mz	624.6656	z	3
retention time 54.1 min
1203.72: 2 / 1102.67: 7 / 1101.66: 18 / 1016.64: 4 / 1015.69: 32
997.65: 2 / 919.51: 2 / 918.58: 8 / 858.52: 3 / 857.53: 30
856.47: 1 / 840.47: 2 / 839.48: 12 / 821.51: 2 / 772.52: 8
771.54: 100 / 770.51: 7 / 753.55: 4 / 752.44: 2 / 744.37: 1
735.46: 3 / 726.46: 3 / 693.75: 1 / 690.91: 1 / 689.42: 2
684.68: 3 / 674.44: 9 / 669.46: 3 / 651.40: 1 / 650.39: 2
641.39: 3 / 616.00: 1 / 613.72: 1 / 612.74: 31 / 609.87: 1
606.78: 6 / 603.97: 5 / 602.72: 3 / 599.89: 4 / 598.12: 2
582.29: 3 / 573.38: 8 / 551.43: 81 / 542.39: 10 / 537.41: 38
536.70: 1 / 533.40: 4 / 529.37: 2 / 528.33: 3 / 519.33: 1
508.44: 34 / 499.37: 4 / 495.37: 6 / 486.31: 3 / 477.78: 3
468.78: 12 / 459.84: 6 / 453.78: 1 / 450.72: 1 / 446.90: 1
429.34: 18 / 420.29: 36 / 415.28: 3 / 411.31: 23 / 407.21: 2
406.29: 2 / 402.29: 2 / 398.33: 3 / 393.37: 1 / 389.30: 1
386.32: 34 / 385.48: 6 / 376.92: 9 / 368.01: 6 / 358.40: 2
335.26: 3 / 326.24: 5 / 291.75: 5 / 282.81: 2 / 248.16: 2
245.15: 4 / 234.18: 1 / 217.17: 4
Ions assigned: {"y3+ +PLR": 385.48, "y4+ +T": 486.31, "y5+ +S": 573.38, "y6+ +T": 674.44, "y7+ +P": 771.54, "y7++": 386.32, "y8+ +F": 918.58, "y8++": 459.84, "y9+ +P": 1015.69, "y9++": 508.44, "y11+ +TS": 1203.72, "b1+ +[TMT6plex]-Q": 358.40, "b2+ +H": 495.37, "b3+ +S": 582.29, "b3++": 291.75, "b4+ +S": 669.46, "b4++": 335.26, "b5+ +T": 770.51, "b6+ +S": 857.53, "b6++": 429.34, "b7++ +P": 477.78, "b8+ +F": 1101.66, "b8++": 551.43, "b9++ +P": 599.89, "b10++ +T": 650.39, "y9-H2O+": 997.65, "b5-H2O++": 376.92, "b6-H2O+": 839.48, "b7-H2O++": 468.78, "b8-H2O++": 542.39, "b12-H2O++": 735.46, "y7+ 13C": 772.52, "b6-H2O+ 13C": 840.47, "b6+ 13C": 858.52, "y8+ 13C": 919.51, "y9+ 13C": 1016.64}
Proposed peptide: [TMT6plex]-QHSSTSPFPTSTPLR, 99%
Modified residues: a TMT 6/10/11-plex tag on the N-terminus
Formula: C79[13C]4H131N22[15N]O26
Matched intensity: 68%
Bond coverage: 12 of 14
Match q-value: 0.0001
Organism: Homo sapiens
Order not fixed by the main ion series: P13-R15

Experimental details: The biological material was derived from Homo sapiens. Experimental condition: run type: fraction series; strain: Jurkat; material: cells; health: T-cell acute lymphoblastic leukemia cell line; time: 4 hours; tmt channels: vehicle (DMSO) x3, ALV1 1 µM, ALV2 1 µM; fraction: 19. The proteins had been digested by trypsin. The mass spectrometer used was Orbitrap Fusion Lumos, with CID as the fragmentation method. MS2 resolution: low (0.5 m/z tolerance).